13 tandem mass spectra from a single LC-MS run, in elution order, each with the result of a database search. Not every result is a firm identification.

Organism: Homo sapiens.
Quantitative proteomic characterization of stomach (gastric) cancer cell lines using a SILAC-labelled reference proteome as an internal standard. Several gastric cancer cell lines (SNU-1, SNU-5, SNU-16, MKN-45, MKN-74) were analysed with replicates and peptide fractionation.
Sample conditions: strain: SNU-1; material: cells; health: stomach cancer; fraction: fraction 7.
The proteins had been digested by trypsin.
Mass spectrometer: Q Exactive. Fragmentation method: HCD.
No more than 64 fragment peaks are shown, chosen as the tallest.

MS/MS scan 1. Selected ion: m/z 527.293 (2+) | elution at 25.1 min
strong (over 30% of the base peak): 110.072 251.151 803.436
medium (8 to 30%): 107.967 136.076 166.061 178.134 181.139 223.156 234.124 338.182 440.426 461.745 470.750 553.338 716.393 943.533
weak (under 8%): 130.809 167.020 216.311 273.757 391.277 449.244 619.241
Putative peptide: LHSYATSIR[Label:13C(6)]
Match probability: 99%
Chemical formula: C40[13C]6H74N14O14
Taxon: Homo sapiens
Observed mass: 1052.571 Da
Peak annotations:
- y(1), 181.139
- y(5), 553.338
- y(6), 716.393
- y(7), 803.436
- y(8)^2, 470.750
- b(2), 251.151
- b(3), 338.182
- y(8)-H2O^2, 461.745
- a(2), 223.156
- Imm-H, 110.072
- Imm-Y, 136.076

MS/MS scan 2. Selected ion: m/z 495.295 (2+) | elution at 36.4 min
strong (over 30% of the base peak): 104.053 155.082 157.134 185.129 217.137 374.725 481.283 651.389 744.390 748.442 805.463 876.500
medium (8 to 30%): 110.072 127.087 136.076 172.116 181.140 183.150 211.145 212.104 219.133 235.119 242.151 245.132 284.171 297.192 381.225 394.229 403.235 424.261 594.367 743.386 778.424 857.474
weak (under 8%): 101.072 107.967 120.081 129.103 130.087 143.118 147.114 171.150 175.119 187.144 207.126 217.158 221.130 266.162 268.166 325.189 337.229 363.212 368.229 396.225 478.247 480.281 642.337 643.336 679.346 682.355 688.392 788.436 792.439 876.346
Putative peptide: IAGPGLGSGVR[Label:13C(6)]
Match probability: 99%
Chemical formula: C36[13C]6H74N14O13
Taxon: Homo sapiens
Observed mass: 988.575 Da
Peak annotations:
- y(1), 181.140
- y(3), 337.229
- y(4), 424.261
- y(5), 481.283
- y(6), 594.367
- y(7), 651.389
- y(8), 748.442
- y(8)^2, 374.725
- y(9), 805.463
- y(9)^2, 403.235
- y(10), 876.500
- b(2), 185.129
- b(3), 242.151
- b(5), 396.225
- y(9)-NH3, 788.436
- y(9)-H2O^2, 394.229
- a(2), 157.134
- a(5), 368.229
- internal GP-CO, 127.087
- internal GP, 155.082
- internal GPG, 212.104
- internal PGL, 268.166
- internal GPGL, 325.189

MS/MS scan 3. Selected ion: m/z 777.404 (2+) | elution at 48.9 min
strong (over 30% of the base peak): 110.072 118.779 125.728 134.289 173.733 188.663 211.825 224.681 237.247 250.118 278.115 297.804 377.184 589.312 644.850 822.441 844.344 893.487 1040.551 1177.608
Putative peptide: NYVHFAATQVQNR[Label:13C(6)]
Match probability: 80%
Could also be: none of these (20%)
Observed mass: 1552.793 Da
Peak annotations:
- y(7), 822.441
- y(8), 893.487
- y(9), 1040.551
- y(10), 1177.608
- y(10)^2, 589.312
- b(2), 278.115
- b(3), 377.184
- a(2), 250.118
- Imm-H, 110.072

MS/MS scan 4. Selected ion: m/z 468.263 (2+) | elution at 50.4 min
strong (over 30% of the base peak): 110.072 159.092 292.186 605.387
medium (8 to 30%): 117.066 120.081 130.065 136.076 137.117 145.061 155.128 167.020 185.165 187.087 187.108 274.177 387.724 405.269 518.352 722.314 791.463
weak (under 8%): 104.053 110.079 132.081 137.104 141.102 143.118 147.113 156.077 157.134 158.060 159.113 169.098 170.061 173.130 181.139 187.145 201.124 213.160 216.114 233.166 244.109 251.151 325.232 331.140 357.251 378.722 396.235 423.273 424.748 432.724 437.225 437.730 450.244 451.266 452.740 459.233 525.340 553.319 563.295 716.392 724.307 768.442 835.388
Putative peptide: SGWSLLHK[Label:13C(6)15N(2)]
Match probability: 99%
Chemical formula: C37[13C]6H66N10[15N]2O11
Taxon: Homo sapiens
Observed mass: 934.511 Da
Peak annotations:
- y(1), 155.128
- y(2), 292.186
- y(3), 405.269
- y(4), 518.352
- y(5), 605.387
- y(6), 791.463
- y(6)^2, 396.235
- y(7)^2, 424.748
- b(2), 145.061
- b(3), 331.140
- y(1)-H2O, 137.117
- y(2)-H2O, 274.177
- y(6)-NH3^2, 387.724
- a(2), 117.066
- internal SL-CO, 173.130
- internal SL, 201.124
- internal GW-CO, 216.114
- internal GW, 244.109
- internal LH, 251.151
- internal SLLH, 451.266
- Imm-H, 110.072
- Imm-W, 159.092

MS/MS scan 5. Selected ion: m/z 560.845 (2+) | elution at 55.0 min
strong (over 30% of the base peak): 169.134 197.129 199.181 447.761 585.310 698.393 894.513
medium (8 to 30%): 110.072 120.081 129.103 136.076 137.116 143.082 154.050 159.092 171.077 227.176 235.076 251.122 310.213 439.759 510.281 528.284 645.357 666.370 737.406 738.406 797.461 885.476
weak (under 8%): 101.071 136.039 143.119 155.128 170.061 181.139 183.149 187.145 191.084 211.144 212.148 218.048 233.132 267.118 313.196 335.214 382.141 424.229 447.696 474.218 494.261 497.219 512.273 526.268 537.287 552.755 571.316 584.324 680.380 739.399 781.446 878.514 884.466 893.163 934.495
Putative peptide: ILPVLGSQTGK[Label:13C(6)15N(2)]
Match probability: 99%
Chemical formula: C44[13C]6H89N11[15N]2O15
Taxon: Homo sapiens
Observed mass: 1119.675 Da
Peak annotations:
- y(1), 155.128
- y(2), 212.148
- y(3), 313.196
- y(5), 528.284
- y(6), 585.310
- y(7), 698.393
- y(8), 797.461
- y(9), 894.513
- y(9)^2, 447.761
- b(2), 227.176
- y(1)-H2O, 137.116
- y(4)-NH3, 424.229
- y(5)-H2O, 510.281
- y(7)-H2O, 680.380
- a(2), 199.181
- internal PV-CO, 169.134
- internal LP-CO, 183.149
- internal PV, 197.129
- internal LP, 211.144
- internal LPV, 310.213
- Imm-Q, 101.071

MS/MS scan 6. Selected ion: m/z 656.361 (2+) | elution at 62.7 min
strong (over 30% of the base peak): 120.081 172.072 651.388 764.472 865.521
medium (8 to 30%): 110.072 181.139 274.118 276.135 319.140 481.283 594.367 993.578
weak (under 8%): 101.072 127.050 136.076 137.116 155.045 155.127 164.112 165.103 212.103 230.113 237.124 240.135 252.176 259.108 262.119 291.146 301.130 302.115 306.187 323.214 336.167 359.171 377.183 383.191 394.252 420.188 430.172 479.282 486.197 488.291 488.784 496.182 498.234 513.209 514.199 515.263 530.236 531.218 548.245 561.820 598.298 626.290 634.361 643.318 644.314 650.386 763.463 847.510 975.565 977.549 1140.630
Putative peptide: GNFQTIGLSAAAR[Label:13C(6)]
Match probability: 99%
Chemical formula: C50[13C]6H92N18O18
Observed mass: 1310.707 Da
Peak annotations:
- y(1), 181.139
- y(2), 252.176
- y(3), 323.214
- y(4), 394.252
- y(5), 481.283
- y(6), 594.367
- y(7), 651.388
- y(8), 764.472
- y(9), 865.521
- y(10), 993.578
- b(2), 172.072
- b(3), 319.140
- b(5), 548.245
- y(1)-NH3, 164.112
- y(3)-NH3, 306.187
- y(7)-NH3, 634.361
- y(9)-H2O, 847.510
- y(10)-H2O, 975.565
- y(10)-H2O^2, 488.291
- y(10)-NH3^2, 488.784
- y(11)-H2O^2, 561.820
- b(2)-NH3, 155.045
- b(3)-H2O, 301.130
- b(3)-NH3, 302.115
- b(4)-NH3, 430.172
- b(5)-H2O, 530.236
- b(5)-NH3, 531.218
- b(6)-H2O, 643.318
- a(3), 291.146
- internal QT-H2O, 212.103
- internal QT, 230.113
- internal NF, 262.119
- internal FQ, 276.135
- internal FQT-H2O, 359.171
- internal FQT, 377.183
- Imm-Q, 101.072
- Imm-F, 120.081

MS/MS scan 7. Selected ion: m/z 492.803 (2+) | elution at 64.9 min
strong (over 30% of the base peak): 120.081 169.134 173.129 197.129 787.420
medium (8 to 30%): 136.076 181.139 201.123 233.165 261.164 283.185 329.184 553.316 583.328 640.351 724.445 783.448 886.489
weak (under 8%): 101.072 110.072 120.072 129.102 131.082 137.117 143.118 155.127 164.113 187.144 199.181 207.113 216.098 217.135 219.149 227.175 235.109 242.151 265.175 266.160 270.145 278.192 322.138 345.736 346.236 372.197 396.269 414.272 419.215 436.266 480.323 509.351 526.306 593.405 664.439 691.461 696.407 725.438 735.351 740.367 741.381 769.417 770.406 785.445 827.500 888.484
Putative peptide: FLSQLIQK[Label:13C(6)15N(2)]
Match probability: 85%
Could also be: none of these (15%)
Chemical formula: C40[13C]6H77N9[15N]2O12
Taxon: Homo sapiens
Observed mass: 983.591 Da
Peak annotations:
- y(1), 155.127
- y(2), 283.185
- y(3), 396.269
- y(4), 509.351
- y(6), 724.445
- y(1)-H2O, 137.117
- y(2)-H2O, 265.175
- y(2)-NH3, 266.160
- a(2), 233.165
- internal LSQ, 329.184
- Imm-Q, 101.072
- Imm-F, 120.081

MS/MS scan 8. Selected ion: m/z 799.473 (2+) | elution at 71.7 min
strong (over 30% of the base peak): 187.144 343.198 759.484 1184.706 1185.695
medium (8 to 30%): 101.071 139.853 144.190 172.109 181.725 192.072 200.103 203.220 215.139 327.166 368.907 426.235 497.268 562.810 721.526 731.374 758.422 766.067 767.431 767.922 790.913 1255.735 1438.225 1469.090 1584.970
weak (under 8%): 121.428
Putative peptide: TIQAPTQVPVVVSPR[Label:13C(6)]
Match probability: 85%
Could also be: none of these (15%)
Chemical formula: C65[13C]6H122N20O21
Taxon: Homo sapiens
Observed mass: 1596.931 Da
Peak annotations:
- y(7), 759.484
- y(11), 1184.706
- y(12), 1255.735
- b(2), 215.139
- b(3), 343.198
- a(2), 187.144
- internal QA-CO, 172.109
- internal QA, 200.103
- internal PTQ, 327.166
- internal PTQV, 426.235
- Imm-Q, 101.071

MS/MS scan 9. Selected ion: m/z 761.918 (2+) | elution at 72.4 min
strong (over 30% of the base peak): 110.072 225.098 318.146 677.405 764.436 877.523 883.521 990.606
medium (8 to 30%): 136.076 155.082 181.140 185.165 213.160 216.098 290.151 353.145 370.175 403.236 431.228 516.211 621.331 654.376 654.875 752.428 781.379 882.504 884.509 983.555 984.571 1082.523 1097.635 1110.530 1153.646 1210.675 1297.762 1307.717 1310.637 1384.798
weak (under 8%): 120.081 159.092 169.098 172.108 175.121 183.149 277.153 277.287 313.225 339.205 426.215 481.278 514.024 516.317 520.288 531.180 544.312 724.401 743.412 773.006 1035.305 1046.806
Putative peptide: TNPGYLLSPVTAQR[Label:13C(6)]
Match probability: 99%
Chemical formula: C61[13C]6H109N19O21
Taxon: Homo sapiens
Observed mass: 1521.821 Da
Peak annotations:
- y(1), 181.140
- y(4), 481.278
- y(6), 677.405
- y(7), 764.436
- y(8), 877.523
- y(9), 990.606
- y(11), 1210.675
- y(12)^2, 654.376
- b(2), 216.098
- b(4), 370.175
- b(4)-NH3, 353.145
- b(5)-NH3, 516.211
- internal PG, 155.082
- internal YL, 277.153
- internal PGY, 318.146
- internal PGYL, 431.228
- internal PGYLL, 544.312
- Imm-Y, 136.076
- y(12)^2 13C, 654.875

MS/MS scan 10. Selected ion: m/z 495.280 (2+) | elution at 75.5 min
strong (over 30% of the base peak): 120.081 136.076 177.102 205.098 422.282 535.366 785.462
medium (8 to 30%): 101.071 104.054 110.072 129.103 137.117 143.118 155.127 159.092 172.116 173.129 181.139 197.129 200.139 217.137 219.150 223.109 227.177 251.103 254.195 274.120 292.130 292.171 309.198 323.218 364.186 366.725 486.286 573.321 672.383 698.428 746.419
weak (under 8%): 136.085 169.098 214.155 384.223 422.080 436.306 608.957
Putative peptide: GFSYLLAGR[Label:13C(6)]
Match probability: 99%
Chemical formula: C40[13C]6H70N12O12
Taxon: Homo sapiens
Observed mass: 988.545 Da
Peak annotations:
- y(1), 181.139
- y(3), 309.198
- y(4), 422.282
- y(5), 535.366
- y(6), 698.428
- y(7), 785.462
- b(2), 205.098
- b(3), 292.130
- y(3)-NH3, 292.171
- b(3)-H2O, 274.120
- a(2), 177.102
- internal SY-CO, 223.109
- internal LL, 227.177
- internal SY, 251.103
- internal SYL, 364.186
- Imm-F, 120.081
- Imm-Y, 136.076

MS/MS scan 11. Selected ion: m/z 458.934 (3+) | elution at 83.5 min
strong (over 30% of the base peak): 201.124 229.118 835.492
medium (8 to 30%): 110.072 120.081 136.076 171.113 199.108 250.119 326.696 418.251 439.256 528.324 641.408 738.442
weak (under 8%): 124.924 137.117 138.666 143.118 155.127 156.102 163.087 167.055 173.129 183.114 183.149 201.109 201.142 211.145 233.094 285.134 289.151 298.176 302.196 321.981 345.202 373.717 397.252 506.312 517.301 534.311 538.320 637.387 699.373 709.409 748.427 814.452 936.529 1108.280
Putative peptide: DILPTPTVVHFK[Label:13C(6)15N(2)]
Match probability: 99%
Chemical formula: C59[13C]6H103N13[15N]2O17
Taxon: Homo sapiens
Observed mass: 1373.780 Da
Peak annotations:
- y(1), 155.127
- y(2), 302.196
- y(4), 538.320
- y(5), 637.387
- y(6), 738.442
- y(7), 835.492
- y(7)^2, 418.251
- y(9)^2, 517.301
- y(9)^3, 345.202
- b(2), 229.118
- b(4), 439.256
- y(1)-H2O, 137.117
- a(2), 201.124
- internal PT-CO, 171.113
- internal LP-CO, 183.149
- internal PT, 199.108
- internal LP, 211.145
- internal HF, 285.134
- internal PTV, 298.176
- Imm-H, 110.072
- Imm-F, 120.081

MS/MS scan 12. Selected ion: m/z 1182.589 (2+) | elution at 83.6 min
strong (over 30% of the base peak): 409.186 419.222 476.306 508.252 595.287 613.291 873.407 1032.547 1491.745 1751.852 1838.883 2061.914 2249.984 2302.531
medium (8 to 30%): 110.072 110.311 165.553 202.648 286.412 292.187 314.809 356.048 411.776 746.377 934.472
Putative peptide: GGPGSAVSPYPTFNPSSDVAALHK[Label:13C(6)15N(2)]
Match probability: 90%
Chemical formula: C99[13C]6H158N26[15N]2O34
Taxon: Homo sapiens
Observed mass: 2363.163 Da
Peak annotations:
- y(2), 292.187
- y(4), 476.306
- y(10), 1032.547
- y(14), 1491.745
- y(14)^2, 746.377
- y(16), 1751.852
- y(17), 1838.883
- b(8), 613.291
- b(10), 873.407
- b(6)-H2O, 409.186
- b(7)-H2O, 508.252
- b(8)-H2O, 595.287
- Imm-H, 110.072

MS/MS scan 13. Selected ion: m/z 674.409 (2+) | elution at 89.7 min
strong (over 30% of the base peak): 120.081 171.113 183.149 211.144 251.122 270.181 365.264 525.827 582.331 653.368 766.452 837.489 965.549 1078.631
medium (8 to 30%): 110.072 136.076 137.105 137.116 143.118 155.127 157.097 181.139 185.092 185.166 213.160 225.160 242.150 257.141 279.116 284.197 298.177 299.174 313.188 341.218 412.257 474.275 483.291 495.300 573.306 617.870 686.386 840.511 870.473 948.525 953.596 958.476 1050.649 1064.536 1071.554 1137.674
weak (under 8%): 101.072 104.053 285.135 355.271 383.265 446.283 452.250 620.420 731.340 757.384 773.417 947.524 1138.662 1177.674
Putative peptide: IPSPLGYAAIPIK[Label:13C(6)15N(2)]
Match probability: 99%
Chemical formula: C59[13C]6H106N12[15N]2O16
Taxon: Homo sapiens
Observed mass: 1346.803 Da
Peak annotations:
- y(1), 155.127
- y(3), 365.264
- y(6), 620.420
- y(8), 840.511
- y(9), 953.596
- y(10), 1050.649
- y(10)^2, 525.827
- y(11), 1137.674
- y(12)^2, 617.870
- b(2), 211.144
- b(3), 298.177
- b(9), 870.473
- y(1)-H2O, 137.116
- y(7)-NH3, 766.452
- b(10)-H2O, 965.549
- a(2), 183.149
- a(3), 270.181
- internal PSPLG, 452.250
- internal PLGYAA, 573.306
- Imm-Y, 136.076